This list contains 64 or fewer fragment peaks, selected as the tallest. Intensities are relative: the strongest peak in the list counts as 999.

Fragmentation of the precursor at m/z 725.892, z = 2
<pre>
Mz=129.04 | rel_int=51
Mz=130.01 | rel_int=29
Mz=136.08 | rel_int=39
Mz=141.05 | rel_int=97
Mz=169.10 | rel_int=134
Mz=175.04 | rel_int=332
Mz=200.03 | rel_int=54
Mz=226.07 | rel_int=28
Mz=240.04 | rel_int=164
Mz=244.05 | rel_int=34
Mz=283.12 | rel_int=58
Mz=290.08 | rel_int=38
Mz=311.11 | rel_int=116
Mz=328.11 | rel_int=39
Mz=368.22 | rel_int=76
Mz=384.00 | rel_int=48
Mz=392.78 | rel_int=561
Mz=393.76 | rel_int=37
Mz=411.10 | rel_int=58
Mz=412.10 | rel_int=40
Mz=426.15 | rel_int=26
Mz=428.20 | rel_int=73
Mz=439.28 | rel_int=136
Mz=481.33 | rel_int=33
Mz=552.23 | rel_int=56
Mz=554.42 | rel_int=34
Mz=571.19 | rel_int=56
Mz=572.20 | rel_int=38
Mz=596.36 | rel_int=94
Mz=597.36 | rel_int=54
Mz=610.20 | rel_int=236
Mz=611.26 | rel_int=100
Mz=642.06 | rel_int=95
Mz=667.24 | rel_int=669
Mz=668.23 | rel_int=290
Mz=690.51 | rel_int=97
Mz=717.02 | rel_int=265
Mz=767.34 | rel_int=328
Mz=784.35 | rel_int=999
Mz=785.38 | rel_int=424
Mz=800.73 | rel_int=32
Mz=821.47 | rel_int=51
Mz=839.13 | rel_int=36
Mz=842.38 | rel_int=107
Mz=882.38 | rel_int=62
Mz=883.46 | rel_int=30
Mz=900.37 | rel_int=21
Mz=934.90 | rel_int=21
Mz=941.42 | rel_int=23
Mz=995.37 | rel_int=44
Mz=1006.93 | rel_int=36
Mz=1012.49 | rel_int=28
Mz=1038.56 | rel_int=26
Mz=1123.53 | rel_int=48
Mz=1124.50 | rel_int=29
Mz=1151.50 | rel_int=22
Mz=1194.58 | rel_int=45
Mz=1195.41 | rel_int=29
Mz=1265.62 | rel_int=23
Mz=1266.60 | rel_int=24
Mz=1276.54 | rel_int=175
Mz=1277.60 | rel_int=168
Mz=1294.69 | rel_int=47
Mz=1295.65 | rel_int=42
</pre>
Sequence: APAAQLDPQLRDR
Estimated confidence: almost certain, 99%
Molecular formula: C61H103N21O20; Matched intensity: 78%; Cleavages seen: 9 of 12; Observed mass: 1449.769 Da; Termini: one end was not made by the enzyme; Order not shown by the fragments: P8-R11
Peak identities: 141.05: a2, 169.10: b2, 175.04: y1, 240.04: b3, 283.12: a4, 290.08: y2, 311.11: b4, 392.78: y6 2+, 411.10: a5, 428.20: y3-H2O, 439.28: b5, 552.23: b6, 642.06: y11 2+, 667.24: b7, 668.23: b7 iso1, 690.51: y12 2+, 717.02: precursor-H2O 2+, 767.34: y6-NH3, 784.35: y6, 785.38: y6 iso1, 882.38: y7-NH3, 883.46: y7-NH3 iso1, 995.37: y8-NH3, 1012.49: y8, 1123.53: y9-NH3, 1124.50: y9-NH3 iso1, 1194.58: y10-NH3, 1195.41: y10-NH3 iso1, 1265.62: y11-NH3, 1276.54: b12, 1277.60: b12 iso1

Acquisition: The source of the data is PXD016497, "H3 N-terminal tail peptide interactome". Sample organism: Xenopus laevis. Sample conditions: material: egg extract; extract: biotinylated H3.3 N-terminal tail peptide pull-down, streptavidin beads. Digestion protease: trypsin. Recorded with HCD fragmentation (instrument: Orbitrap Fusion). Fragment tolerance: 0.5 m/z.